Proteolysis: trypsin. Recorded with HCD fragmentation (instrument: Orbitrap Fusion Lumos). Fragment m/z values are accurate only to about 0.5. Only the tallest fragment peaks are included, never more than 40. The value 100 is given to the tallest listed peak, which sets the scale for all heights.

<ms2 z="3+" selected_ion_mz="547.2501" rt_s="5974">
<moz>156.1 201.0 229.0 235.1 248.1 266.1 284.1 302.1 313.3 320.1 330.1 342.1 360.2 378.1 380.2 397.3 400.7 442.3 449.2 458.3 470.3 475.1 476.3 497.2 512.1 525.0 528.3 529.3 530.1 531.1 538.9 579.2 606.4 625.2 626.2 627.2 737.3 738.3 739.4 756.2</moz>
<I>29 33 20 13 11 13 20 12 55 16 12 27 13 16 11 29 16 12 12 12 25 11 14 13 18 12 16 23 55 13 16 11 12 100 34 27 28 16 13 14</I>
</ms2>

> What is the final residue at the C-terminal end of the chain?
Histidine (H)

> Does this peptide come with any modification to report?
None.

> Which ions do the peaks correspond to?
y1 +H at 156.1 | y2 +Q at 284.1 | y3 +L at 397.3 | y4 +M at 528.3 | y5 +P at 625.2 | y5++ at 313.3 | b4 at 525.0 | y2-H2O at 266.1 | y3-NH3 at 380.2 | a2 at 235.1 | b3 or b6++ at 378.1 | y5 isotope at 626.2

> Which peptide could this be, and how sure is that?
1. MMDFETFLPMLQH (secure)